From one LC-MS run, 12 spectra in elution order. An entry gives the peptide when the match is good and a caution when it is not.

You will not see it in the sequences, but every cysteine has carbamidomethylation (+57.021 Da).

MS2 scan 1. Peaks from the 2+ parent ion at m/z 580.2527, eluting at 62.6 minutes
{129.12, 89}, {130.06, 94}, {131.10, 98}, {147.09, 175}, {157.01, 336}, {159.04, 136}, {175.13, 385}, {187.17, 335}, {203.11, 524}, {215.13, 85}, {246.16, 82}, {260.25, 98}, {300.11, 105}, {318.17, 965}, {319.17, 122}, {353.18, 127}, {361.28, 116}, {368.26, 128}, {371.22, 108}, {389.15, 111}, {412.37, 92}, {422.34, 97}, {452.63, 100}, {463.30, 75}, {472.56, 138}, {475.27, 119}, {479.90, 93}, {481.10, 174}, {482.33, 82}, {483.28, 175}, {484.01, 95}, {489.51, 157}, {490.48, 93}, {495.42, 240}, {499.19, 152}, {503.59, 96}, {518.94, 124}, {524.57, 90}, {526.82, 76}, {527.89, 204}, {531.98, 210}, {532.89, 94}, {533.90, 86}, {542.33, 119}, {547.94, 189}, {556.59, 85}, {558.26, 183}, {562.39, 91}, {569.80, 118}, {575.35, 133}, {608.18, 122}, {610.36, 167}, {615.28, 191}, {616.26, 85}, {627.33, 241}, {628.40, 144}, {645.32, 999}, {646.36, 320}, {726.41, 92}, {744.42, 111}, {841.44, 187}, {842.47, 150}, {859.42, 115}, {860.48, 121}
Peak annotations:
* 147.09 = y1
* 260.25 = y2
* 361.28 = y3
* 489.51 = y4
* 842.47 = y7
* 203.11 = b2
* 318.17 = b3
* 129.12 = y1-H2O
* 645.32 = y6-H3PO4
* 726.41 = y6-NH3
* 744.42 = y7-H3PO4
* 859.42 = y8-H3PO4
* 300.11 = b3-H2O
* 175.13 = a2
* 389.15 = a4
* 646.36 = y6-H3PO4+i
Proposed peptide: SDDVSS[Phospho]QTIK (fairly confident, 85%) / SDDVS[Phospho]SQTIK (doubtful, 10%)

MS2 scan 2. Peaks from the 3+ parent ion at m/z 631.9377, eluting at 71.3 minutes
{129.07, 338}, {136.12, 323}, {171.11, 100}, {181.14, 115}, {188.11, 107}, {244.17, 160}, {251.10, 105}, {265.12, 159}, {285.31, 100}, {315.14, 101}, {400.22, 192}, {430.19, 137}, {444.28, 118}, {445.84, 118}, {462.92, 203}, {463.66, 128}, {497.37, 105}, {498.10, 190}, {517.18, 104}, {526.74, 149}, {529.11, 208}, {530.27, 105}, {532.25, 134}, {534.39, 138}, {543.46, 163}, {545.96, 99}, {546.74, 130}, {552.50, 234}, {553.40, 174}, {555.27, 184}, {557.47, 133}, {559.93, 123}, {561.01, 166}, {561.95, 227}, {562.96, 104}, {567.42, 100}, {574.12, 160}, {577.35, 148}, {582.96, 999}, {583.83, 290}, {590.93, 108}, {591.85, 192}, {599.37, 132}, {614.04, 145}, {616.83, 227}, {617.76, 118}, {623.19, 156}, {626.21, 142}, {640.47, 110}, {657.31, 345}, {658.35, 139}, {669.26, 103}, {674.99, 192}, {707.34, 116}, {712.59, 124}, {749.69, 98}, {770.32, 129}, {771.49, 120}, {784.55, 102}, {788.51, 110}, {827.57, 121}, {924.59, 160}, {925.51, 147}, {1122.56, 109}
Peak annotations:
* 244.17 = y2
* 400.22 = y3
* 265.12 = y4²⁺
* 657.31 = y5
* 770.32 = y6
* 827.57 = y7
* 924.59 = y8
* 462.92 = y8²⁺
* 546.74 = y9²⁺
* 674.99 = y11²⁺
* 534.39 = b8²⁺
* 129.07 = y1-H2O
* 497.37 = y9-H3PO4²⁺
* 1122.56 = y10-H3PO4
* 707.34 = y12-H3PO4²⁺
* 529.11 = b4-NH3
* 599.37 = precursor-H3PO4³⁺
* 136.12 = imm. Y
* 658.35 = y5+i
Proposed peptide: NT[Phospho]SYQES[Phospho]PGLQERPK (tentative, 60%) / NTS[Phospho]YQES[Phospho]PGLQERPK (doubtful, 35%)

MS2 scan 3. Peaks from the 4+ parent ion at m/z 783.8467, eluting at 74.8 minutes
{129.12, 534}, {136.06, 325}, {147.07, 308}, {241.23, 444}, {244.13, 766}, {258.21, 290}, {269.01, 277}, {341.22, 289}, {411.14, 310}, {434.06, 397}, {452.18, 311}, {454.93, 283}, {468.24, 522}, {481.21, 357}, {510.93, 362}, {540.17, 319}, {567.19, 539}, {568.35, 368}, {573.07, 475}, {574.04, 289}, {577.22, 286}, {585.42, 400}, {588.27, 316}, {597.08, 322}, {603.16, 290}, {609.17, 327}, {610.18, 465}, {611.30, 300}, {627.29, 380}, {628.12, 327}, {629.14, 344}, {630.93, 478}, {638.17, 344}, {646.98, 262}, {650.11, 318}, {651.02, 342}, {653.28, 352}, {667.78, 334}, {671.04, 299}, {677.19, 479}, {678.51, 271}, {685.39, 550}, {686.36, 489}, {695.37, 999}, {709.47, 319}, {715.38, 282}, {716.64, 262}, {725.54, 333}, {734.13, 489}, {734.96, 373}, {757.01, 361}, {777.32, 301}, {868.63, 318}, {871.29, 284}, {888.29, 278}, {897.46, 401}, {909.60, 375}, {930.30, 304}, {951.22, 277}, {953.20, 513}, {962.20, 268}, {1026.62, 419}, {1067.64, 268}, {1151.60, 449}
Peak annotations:
* 147.07 = y1
* 244.13 = y2
* 468.24 = y4
* 567.19 = y5
* 695.37 = y7
* 909.60 = y9
* 1151.60 = y11
* 897.46 = y16²⁺
* 962.20 = y17²⁺
* 481.21 = b4
* 953.20 = b8
* 129.12 = y1-H2O
Proposed peptide: QANS[Phospho]DENNEQEEQQEKIEDVGAVSHPK (confident, 99%)

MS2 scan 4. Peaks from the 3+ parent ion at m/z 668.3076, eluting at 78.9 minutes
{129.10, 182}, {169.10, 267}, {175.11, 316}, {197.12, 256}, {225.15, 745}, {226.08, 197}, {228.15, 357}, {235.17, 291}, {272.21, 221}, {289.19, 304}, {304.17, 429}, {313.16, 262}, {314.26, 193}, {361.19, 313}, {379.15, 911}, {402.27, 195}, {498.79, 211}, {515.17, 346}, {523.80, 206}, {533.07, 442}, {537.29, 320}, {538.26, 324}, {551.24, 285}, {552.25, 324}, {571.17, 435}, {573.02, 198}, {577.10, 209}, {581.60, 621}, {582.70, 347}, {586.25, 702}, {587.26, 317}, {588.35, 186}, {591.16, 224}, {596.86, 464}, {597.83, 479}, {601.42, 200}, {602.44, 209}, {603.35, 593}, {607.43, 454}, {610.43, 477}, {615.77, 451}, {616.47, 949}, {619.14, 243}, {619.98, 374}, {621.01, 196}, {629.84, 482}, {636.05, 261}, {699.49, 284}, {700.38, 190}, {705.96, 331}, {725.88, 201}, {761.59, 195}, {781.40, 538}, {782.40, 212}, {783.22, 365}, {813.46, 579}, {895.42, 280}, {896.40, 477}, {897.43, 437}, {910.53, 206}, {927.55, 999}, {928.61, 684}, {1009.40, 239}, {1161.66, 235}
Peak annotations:
* 175.11 = y1
* 289.19 = y2
* 402.27 = y3
* 515.17 = y4
* 586.25 = y5
* 699.49 = y6
* 813.46 = y7
* 927.55 = y8
* 533.07 = y9²⁺
* 1161.66 = y10
* 581.60 = y10²⁺
* 225.15 = b2
* 610.43 = b16³⁺
* 272.21 = y2-NH3
* 910.53 = y8-NH3
* 379.15 = b4-H3PO4
* 197.12 = a2
* 636.05 = precursor-H3PO4³⁺
* 587.26 = y5+i
* 928.61 = y8+i
Proposed peptide: HSAT[Phospho]PTS[Phospho]PHNNIALINR (leaning, 80%) / HS[Phospho]ATPTS[Phospho]PHNNIALINR (doubtful, 10%)

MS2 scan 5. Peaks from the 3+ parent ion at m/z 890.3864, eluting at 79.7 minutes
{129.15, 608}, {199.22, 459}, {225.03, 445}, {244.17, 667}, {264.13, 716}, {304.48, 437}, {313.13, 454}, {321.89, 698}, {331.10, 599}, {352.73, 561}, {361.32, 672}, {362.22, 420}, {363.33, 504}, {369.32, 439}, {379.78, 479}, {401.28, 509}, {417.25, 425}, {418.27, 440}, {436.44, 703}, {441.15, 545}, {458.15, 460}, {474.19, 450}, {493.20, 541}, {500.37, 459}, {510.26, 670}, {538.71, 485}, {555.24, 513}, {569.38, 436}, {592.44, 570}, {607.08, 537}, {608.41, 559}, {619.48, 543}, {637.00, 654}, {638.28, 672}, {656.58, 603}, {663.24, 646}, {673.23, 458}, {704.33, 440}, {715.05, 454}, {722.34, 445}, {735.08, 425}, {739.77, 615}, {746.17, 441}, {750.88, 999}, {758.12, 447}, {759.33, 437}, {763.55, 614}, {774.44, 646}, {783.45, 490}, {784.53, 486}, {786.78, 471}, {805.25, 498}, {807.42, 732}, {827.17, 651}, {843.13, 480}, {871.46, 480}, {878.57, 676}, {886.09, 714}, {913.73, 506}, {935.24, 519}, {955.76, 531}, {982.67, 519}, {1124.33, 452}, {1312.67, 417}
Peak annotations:
* 331.10 = y3
* 418.27 = y4
* 619.48 = y6
* 878.57 = y9
* 1312.67 = y13
* 886.09 = y17²⁺
* 786.78 = y22³⁺
* 313.13 = b3
* 608.41 = b5
Proposed peptide: NPTKS[Phospho]PPPPPS[Phospho]PSTMDTGTSNSPSK (leaning, 75%) / NPTKS[Phospho]PPPPPSPS[Phospho]TMDTGTSNSPSK (doubtful, 5%) / NPT[Phospho]KSPPPPPS[Phospho]PSTMDTGTSNSPSK (doubtful, 5%)

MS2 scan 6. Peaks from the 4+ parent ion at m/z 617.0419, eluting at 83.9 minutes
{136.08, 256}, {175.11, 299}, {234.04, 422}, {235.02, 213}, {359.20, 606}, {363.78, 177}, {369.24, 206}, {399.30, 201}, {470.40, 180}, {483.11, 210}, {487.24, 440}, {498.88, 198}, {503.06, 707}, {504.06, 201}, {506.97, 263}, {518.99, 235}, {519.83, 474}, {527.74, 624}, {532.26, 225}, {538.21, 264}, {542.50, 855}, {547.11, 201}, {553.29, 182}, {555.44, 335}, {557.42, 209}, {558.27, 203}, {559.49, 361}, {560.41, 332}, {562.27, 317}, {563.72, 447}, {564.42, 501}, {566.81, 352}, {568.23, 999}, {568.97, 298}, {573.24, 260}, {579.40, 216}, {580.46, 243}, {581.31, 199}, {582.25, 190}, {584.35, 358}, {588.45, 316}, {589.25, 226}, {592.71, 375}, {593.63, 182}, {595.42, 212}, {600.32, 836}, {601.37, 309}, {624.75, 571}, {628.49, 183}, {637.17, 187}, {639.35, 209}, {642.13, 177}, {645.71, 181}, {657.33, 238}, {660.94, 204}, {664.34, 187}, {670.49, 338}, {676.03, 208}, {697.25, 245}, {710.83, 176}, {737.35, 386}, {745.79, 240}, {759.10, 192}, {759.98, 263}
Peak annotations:
* 175.11 = y1
* 359.20 = y3
* 487.24 = y4
* 600.32 = y5
* 737.35 = y6
* 369.24 = y6²⁺
* 532.26 = y9²⁺
* 568.23 = y10²⁺
* 234.04 = a2
* 592.71 = precursor-H3PO4⁴⁺
* 601.37 = y5+i
Proposed peptide: NFHNLS[Phospho]QRSS[Phospho]AVNLHLQPSR (tentative, 50%) / NFHNLS[Phospho]QRS[Phospho]SAVNLHLQPSR (tentative, 40%) / NFHNLSQRS[Phospho]S[Phospho]AVNLHLQPSR (doubtful, 10%)

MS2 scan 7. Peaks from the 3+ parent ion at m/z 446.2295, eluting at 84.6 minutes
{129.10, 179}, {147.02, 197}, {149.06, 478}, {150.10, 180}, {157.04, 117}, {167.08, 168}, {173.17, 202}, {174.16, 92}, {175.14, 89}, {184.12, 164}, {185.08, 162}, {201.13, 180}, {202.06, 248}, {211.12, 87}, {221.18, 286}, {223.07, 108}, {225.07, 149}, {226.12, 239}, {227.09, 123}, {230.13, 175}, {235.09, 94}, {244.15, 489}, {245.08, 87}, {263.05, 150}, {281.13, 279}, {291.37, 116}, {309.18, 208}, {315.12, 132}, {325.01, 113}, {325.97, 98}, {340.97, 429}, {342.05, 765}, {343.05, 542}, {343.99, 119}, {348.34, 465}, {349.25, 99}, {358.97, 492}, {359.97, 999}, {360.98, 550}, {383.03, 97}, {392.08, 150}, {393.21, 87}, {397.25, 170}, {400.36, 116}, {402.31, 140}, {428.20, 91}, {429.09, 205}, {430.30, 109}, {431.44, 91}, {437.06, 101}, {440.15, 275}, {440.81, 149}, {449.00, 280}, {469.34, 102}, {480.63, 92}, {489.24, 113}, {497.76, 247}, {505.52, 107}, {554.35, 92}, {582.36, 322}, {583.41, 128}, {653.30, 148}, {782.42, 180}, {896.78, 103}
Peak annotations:
* 147.02 = y1
* 244.15 = y2
* 340.97 = y5²⁺
* 397.25 = y6²⁺
* 440.81 = y7²⁺
* 497.76 = y8²⁺
* 554.35 = y9²⁺
* 230.13 = b2
* 226.12 = y2-H2O
* 348.34 = y6-H3PO4²⁺
* 782.42 = y7-H3PO4
* 325.01 = b3-H2O
* 202.06 = a2
* 315.12 = a3
Proposed peptide: NDINSILRS[Phospho]PK (confident, 98%)

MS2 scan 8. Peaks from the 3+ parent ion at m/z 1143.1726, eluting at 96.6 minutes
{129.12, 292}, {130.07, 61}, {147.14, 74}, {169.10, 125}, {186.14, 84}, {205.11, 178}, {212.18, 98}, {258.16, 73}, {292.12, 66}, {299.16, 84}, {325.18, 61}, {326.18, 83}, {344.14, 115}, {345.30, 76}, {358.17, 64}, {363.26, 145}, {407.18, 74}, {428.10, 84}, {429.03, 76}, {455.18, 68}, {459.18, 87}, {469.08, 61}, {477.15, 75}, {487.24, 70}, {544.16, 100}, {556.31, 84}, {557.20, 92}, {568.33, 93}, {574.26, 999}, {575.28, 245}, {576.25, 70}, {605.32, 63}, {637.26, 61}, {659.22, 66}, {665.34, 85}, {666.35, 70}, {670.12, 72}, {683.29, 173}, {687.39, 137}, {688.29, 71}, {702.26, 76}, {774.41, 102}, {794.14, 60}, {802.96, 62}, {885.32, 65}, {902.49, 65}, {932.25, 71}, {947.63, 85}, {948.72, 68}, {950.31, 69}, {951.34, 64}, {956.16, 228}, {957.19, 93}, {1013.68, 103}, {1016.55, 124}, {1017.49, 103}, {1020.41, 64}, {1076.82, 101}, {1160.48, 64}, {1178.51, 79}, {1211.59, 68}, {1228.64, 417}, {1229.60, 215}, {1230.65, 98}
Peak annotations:
* 147.14 = y1
* 363.26 = y3
* 477.15 = y4
* 574.26 = y5
* 687.39 = y6
* 344.14 = y6²⁺
* 774.41 = y7
* 902.49 = y8
* 1016.55 = y9
* 1228.64 = y11
* 956.16 = y18²⁺
* 1076.82 = y20²⁺
* 205.11 = b2
* 292.12 = b3
* 407.18 = b4
* 129.12 = y1-H2O
* 258.16 = y2-H2O
* 459.18 = y4-H2O
* 556.31 = y5-H2O
* 1211.59 = y11-NH3
* 1178.51 = b11-H3PO4
* 947.63 = y26³⁺ or y18-NH3²⁺
* 575.28 = y5+i
* 688.29 = y6+i
* 1229.60 = y11+i
Proposed peptide: FGSDT[Phospho]DDDDIDLKPVEGGKDPDNQSLPNSEK (leaning, 75%) / FGS[Phospho]DTDDDDIDLKPVEGGKDPDNQSLPNSEK (doubtful, 25%)

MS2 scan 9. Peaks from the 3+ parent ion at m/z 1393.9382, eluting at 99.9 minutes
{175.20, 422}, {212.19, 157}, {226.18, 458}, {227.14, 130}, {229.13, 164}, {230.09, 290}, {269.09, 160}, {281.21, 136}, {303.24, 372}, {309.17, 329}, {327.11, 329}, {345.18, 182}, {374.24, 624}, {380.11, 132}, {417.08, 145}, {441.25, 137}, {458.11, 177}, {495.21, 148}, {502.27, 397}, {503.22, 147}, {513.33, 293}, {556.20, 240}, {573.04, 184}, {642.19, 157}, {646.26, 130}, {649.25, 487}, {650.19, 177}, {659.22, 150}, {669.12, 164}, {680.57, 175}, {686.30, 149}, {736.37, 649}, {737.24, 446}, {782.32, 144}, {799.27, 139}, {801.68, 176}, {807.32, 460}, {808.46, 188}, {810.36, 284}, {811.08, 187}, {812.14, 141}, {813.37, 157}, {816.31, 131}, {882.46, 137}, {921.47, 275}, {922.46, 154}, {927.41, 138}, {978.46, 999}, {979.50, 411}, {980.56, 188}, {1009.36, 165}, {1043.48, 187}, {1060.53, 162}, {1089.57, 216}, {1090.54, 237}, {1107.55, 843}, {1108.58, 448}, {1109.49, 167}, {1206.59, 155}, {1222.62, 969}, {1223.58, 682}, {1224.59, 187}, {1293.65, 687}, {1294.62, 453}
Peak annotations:
* 175.20 = y1
* 303.24 = y2
* 374.24 = y3
* 502.27 = y4
* 649.25 = y5
* 736.37 = y6
* 807.32 = y7
* 921.47 = y8
* 978.46 = y9
* 1107.55 = y10
* 1222.62 = y11
* 1293.65 = y12
* 810.36 = y15²⁺
* 646.26 = b6
* 1060.53 = b10
* 1089.57 = y10-H2O
* 1090.54 = y10-NH3
* 1043.48 = b10-NH3
* 503.22 = y4+i
* 650.19 = y5+i
* 808.46 = y7+i
* 922.46 = y8+i
* 979.50 = y9+i
* 1108.58 = y10+i
* 1223.58 = y11+i
* 1294.62 = y12+i
Proposed peptide: DTSNNNNSNVNDEDNDLLTQDNNPQTADEGNASFQAQR (fairly confident, 90%)

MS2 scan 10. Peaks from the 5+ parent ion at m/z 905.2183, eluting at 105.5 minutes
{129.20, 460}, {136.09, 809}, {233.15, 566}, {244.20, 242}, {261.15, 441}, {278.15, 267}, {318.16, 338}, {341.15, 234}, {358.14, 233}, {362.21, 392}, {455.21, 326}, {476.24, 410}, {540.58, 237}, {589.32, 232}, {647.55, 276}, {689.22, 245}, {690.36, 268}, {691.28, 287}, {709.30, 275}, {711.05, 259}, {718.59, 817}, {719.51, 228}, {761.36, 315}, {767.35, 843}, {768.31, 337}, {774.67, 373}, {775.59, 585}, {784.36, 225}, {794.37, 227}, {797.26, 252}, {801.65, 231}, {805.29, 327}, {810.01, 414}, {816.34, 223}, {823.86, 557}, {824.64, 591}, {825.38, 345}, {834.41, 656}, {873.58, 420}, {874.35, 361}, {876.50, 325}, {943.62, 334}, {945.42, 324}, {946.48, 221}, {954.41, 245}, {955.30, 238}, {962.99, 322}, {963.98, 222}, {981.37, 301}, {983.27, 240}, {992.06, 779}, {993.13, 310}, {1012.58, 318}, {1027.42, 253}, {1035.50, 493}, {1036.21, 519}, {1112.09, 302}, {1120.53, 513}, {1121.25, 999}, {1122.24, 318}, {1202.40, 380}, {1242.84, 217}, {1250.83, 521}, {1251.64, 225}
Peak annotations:
* 261.15 = y2
* 362.21 = y3
* 476.24 = y4
* 589.32 = y5
* 690.36 = y6
* 805.29 = y7
* 876.50 = y8
* 943.62 = y17²⁺
* 1120.53 = y21²⁺
* 1202.40 = y22²⁺
* 1250.83 = y23²⁺
* 540.58 = b9²⁺
* 767.35 = b13²⁺
* 823.86 = b14²⁺
* 873.58 = b15²⁺
* 129.20 = y1-H2O
* 244.20 = y2-NH3
* 981.37 = b9-H3PO4
* 824.64 = b15-H3PO4²⁺
* 962.99 = b17-H3PO4²⁺
* 341.15 = a3
* 834.41 = y23³⁺ or b8-H3PO4
* 1035.50 = y28³⁺ or y19²⁺
* 136.09 = imm. Y
Proposed peptide: SNS[Phospho]MASHHFPNENIVYNPYGISPNHARPDTAFADTLNTNK (tentative, 50%) / S[Phospho]NSMASHHFPNENIVYNPYGISPNHARPDTAFADTLNTNK (doubtful, 35%) / SNSMAS[Phospho]HHFPNENIVYNPYGISPNHARPDTAFADTLNTNK (doubtful, 10%)

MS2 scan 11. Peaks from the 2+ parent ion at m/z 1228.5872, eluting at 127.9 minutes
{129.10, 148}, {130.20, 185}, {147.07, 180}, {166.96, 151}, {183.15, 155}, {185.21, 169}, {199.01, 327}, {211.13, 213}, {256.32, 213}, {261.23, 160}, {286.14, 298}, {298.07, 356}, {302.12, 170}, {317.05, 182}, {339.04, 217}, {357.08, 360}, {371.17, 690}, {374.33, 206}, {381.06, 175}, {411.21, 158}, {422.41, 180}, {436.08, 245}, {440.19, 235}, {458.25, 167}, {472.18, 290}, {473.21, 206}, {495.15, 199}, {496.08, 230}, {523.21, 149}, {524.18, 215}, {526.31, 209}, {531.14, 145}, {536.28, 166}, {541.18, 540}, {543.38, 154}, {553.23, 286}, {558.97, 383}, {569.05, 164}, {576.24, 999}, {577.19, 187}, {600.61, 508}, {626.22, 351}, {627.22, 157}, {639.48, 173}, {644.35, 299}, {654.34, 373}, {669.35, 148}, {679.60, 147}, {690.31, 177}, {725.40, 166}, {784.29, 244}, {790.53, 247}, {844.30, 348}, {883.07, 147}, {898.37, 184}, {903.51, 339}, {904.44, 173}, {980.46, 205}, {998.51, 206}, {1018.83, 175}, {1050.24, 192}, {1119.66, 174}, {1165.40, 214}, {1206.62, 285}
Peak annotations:
* 147.07 = y1
* 374.33 = y3
* 576.24 = y5
* 790.53 = y7
* 903.51 = y8
* 1119.66 = y10
* 1206.62 = y11
* 199.01 = b2
* 286.14 = b3
* 357.08 = b4
* 472.18 = b5
* 129.10 = y1-H2O
* 541.18 = b6-H3PO4
* 654.34 = b7-H3PO4
* 577.19 = y5+i
* 904.44 = y8+i
Proposed peptide: TPSADS[Phospho]LPLSNSSTDLTISDNIK (doubtful, 35%) / TPSADSLPLSNS[Phospho]STDLTISDNIK (doubtful, 30%) / TPSADSLPLS[Phospho]NSSTDLTISDNIK (doubtful, 30%)

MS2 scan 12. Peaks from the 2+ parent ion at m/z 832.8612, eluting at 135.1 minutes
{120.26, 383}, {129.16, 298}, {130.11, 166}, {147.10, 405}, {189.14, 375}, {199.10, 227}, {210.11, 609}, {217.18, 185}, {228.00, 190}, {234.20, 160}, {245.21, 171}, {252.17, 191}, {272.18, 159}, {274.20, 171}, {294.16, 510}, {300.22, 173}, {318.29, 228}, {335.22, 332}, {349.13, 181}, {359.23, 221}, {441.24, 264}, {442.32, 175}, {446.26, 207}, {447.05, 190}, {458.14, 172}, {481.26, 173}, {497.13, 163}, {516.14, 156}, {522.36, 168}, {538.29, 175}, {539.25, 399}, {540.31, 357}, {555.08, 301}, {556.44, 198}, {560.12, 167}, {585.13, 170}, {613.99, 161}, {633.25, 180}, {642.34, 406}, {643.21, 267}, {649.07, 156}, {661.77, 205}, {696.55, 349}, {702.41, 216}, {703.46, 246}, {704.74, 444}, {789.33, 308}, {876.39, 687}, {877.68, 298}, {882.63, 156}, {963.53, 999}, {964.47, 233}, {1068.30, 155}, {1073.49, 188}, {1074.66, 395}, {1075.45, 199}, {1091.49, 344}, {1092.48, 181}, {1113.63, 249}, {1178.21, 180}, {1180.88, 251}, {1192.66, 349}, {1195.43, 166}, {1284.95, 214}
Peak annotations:
* 147.10 = y1
* 294.16 = y2
* 441.24 = y3
* 555.08 = y4
* 642.34 = y5
* 876.39 = y7
* 963.53 = y8
* 1091.49 = y9
* 1192.66 = y10
* 129.16 = y1-H2O
* 538.29 = y4-NH3
* 1073.49 = y9-H2O
* 704.74 = y12-H3PO4²⁺
* 228.00 = b3-H3PO4
* 789.33 = y6 or b7
* 120.26 = imm. F
* 964.47 = y8+i
* 1092.48 = y9+i
Proposed peptide: ASS[Phospho]FTQSSFSNFFK (leaning, 75%) / AS[Phospho]SFTQSSFSNFFK (doubtful, 20%)

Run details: The origin of the sample is Saccharomyces cerevisiae. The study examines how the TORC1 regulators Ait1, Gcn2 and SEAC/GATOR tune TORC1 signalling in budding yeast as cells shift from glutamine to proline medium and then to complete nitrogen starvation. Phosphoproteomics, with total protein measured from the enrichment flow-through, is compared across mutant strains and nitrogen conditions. The enzyme used for digestion was trypsin. Instrument for these spectra: Orbitrap Fusion Lumos. Fragment m/z values are accurate only to about 0.5.